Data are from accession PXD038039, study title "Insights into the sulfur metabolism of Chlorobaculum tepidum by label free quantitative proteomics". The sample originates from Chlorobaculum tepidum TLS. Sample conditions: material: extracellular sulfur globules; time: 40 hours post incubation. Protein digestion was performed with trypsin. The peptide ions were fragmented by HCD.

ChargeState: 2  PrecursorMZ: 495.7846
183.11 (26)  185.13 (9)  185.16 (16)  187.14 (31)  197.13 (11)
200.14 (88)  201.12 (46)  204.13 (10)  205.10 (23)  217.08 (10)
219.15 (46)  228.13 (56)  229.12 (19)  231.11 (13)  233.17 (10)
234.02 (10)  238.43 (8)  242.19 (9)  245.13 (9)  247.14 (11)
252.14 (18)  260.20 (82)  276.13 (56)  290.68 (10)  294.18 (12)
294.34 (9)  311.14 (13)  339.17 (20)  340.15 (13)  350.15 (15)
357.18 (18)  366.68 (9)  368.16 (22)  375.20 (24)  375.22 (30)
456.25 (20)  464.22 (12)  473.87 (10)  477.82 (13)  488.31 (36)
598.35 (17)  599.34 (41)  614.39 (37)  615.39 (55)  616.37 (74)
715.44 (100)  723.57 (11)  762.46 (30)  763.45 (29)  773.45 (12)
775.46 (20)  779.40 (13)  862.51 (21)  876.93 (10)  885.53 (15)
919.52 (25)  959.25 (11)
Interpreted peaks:
y2 260.20
y3 375.22
y4 488.31
y5 616.37
y6 715.44
y7 862.51
y8 919.52
b3 276.13
b4 375.20
y2-18 242.19
y5-18 598.35
y5-17 599.34
int(QID) 357.18
int(VQID) 456.25
Sequences that fit:
- AGFVQIDIK | confident, 99%
Modified residues: none
Formula: C46H75N11O13
Monoisotopic mass: 989.5546 Da
Backbone bonds with an ion: 7 of 8